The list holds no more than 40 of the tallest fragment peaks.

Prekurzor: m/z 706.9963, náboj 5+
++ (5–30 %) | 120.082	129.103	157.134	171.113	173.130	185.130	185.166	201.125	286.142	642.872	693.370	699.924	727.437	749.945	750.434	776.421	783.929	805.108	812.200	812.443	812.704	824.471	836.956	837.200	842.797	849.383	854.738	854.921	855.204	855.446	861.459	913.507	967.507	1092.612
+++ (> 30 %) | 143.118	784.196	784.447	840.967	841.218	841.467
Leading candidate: AVDLGSITREEIKKTNNYTLYALLPLADRPR 60%
Observed mass: 3529.945 Da
Labelled peaks: {"143.118": "a2", "171.113": "b2", "286.142": "b3", "642.872": "y11++", "749.945": "y13++", "812.443": "b15-H2O++", "824.471": "y7", "913.507": "b9"}

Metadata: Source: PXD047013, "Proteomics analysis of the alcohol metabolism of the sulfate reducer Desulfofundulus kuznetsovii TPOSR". Sample species: Desulfofundulus sp. TPOSR. Enzyme: trypsin. Setup: Orbitrap Exploris 480, HCD.